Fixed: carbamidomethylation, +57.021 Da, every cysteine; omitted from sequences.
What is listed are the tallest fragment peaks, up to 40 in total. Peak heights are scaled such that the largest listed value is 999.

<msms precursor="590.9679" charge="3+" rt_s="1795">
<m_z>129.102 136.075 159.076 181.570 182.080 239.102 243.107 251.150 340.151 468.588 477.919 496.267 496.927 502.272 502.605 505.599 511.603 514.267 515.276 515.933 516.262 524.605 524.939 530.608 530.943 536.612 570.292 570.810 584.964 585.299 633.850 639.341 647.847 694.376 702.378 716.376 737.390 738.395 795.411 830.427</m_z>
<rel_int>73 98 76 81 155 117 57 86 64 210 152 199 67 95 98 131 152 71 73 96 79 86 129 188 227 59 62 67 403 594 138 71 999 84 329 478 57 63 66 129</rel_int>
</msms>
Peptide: EGNVRVSRELPGHTGY 90%
Calculated monoisotopic mass: 1769.8809 Da; Mass error: +0.6 ppm; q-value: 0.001; Specificity: one end was not made by the enzyme
Fragment ions:
  647.847 b12++
  585.299 p-H2O+++ isotope
  716.376 b13++
  584.964 p-H2O+++
  182.080 y1
  239.102 y2
  136.075 immonium Y
  159.076 a2
  514.267 b9++
  570.810 b10++
  795.411 b15++
  340.151 y3

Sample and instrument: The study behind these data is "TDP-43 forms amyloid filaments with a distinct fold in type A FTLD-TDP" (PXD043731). Organism(s): Homo sapiens. Digested with chymotrypsin. Instrument: Orbitrap Eclipse; fragmentation: HCD.